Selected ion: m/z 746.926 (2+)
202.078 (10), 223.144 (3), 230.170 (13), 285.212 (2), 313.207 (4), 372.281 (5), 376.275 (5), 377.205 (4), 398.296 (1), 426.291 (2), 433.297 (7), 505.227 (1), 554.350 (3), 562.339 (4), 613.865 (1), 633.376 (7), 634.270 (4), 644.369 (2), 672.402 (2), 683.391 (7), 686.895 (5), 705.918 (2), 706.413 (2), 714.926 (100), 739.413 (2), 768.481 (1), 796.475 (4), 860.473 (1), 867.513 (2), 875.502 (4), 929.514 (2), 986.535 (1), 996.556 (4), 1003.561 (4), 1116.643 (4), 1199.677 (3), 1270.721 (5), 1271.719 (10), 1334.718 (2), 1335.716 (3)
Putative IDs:
1. (tmt)-M(ox)IQEIAEGK(tmt) (very high)
Chemical formula: C59[13C]8H115N13[15N]2O20S
Calculated mass: 1491.8373 Da
Explained intensity: 71%
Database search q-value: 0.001
Precursor neutral mass: 1491.837 Da
Ion assignments: 714.93 p-64(2+), 230.17 cleaved tag, 633.38 y(4), 433.30 y(2), 683.39 b(4)-64, 376.28 y(1), 562.34 y(3), 796.48 b(5)-64, 875.50 y(6), 1003.56 y(7), 1116.64 y(8), 996.56 b(7)-64, 377.21 b(1), 554.35 b(3)-64, 867.51 b(6)-64, 426.29 b(2)-64, 986.54 y(7)-17, 860.47 b(5)

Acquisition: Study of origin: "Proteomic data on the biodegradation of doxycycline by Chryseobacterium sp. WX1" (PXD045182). Organism(s): Chryseobacterium sp. P567. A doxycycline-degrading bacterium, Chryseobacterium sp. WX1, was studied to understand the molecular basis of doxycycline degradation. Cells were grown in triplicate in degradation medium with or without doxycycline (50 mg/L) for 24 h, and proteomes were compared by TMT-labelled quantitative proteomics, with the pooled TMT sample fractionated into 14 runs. Experimental condition: strain: WX1; material: cells; time: 24 h; medium: doxycycline degradation medium. The peptides result from digestion with trypsin. MS instrument: Orbitrap Exploris 480 | fragmentation: HCD.